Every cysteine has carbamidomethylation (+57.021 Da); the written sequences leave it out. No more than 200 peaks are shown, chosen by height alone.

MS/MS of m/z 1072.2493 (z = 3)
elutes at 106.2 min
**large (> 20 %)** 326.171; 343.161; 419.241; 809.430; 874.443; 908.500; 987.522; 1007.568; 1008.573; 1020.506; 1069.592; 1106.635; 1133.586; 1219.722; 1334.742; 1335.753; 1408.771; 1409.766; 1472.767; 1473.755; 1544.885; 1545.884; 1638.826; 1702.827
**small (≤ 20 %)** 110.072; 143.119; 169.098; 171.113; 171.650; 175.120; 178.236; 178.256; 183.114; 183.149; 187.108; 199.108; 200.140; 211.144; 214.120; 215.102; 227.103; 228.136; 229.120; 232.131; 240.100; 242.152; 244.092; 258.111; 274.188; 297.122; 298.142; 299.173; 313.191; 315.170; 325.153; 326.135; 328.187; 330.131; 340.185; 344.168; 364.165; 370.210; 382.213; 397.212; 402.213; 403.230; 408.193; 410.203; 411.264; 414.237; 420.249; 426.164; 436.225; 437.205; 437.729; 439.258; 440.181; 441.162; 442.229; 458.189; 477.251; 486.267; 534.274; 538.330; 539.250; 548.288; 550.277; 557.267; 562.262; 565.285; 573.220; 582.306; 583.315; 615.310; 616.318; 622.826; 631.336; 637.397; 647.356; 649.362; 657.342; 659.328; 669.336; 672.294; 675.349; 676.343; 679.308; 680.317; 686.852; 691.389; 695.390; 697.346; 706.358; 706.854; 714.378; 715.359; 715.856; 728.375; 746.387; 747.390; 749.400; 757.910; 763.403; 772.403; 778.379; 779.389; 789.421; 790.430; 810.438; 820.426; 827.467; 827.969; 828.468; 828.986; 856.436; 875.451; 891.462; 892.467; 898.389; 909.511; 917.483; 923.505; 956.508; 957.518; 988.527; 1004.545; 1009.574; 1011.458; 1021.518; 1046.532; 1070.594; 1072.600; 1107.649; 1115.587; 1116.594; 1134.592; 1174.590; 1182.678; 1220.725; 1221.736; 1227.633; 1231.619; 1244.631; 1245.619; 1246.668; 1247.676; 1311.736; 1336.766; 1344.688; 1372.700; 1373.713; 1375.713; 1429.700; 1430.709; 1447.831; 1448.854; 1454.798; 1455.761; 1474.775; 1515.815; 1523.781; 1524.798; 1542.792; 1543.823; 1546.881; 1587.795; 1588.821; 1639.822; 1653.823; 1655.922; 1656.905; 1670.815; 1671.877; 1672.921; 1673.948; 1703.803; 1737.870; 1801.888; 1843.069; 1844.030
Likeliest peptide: PTPEHLAQLQEQGIQPIDLVVVNLYPFR
Confidence in the match: 0.99
Lower-ranked matches: nothing close
Matched intensity: 48%; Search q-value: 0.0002; Stretches of unproven order: P1-T2, P3-H5, P26-F27
Peak identities: y13 1544.89, y13 isotope 1545.88, y8 1007.57, y7 908.50, y10 1219.72, y9 1106.64, y11 1334.74, int. PID 326.17, y8 isotope 1008.57, y3 419.24, y6 809.43, b8 874.44, b9 987.52, y11 isotope 1335.75, y13 2nd isotope 1546.88, y4 582.31, y10 isotope 1220.73, b13 1429.70, int. PIDL 439.26, b6 675.35, y14-NH3 1655.92, int. PEHLAQ 676.34, b10 1115.59, b13 2+ 715.36, y1 175.12, b7 746.39, int. PE 227.10, y14-NH3 2+ 828.47, b14 1542.79, y7 isotope 909.51, a2 171.11, b5 562.26, b11 1244.63, y12 1447.83, b2 199.11, y5 695.39, y3-NH3 402.21, b9 isotope 988.53, b13 isotope 1430.71, int. PI-CO 183.15, b13 2+ isotope 715.86, b11 2+ 622.83, int. QL 242.15, b10 isotope 1116.59, b8 isotope 875.45, int. QE 258.11, y6 isotope 810.44, y11 2nd isotope 1336.77, b19-NH3 2+ 1046.53, b12 1372.70, b13-H2O 2+ 706.36, y4-NH3 565.29, int. PIDLVV 637.40, b12 isotope 1373.71, b7 isotope 747.39, y8 2nd isotope 1009.57, b6-H2O 657.34, y16 1843.07, b13-H2O 2+ isotope 706.85, int. YPF 408.19, y4 isotope 583.32, b12 2+ 686.85, int. NL 228.14, a6 647.36, int. ID 229.12, int. NL-CO 200.14, a12 1344.69, b7-H2O 728.38, b8 2+ 437.73, int. DLV 328.19, int. VN 214.12, int. QE-H2O 240.10, int. QGI 299.17, b15-NH3 1653.82, b8-H2O 856.44, int. PI 211.14, imm(H) 110.07, y10 2nd isotope 1221.74, int. QLQ 370.21

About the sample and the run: The sample was sourced from Moorella thermoacetica ATCC 39073. Recorded for this sample: strain: ATCC 39073. Digestion protease: trypsin. Note that the data were acquired on Orbitrap Fusion Lumos with HCD fragmentation.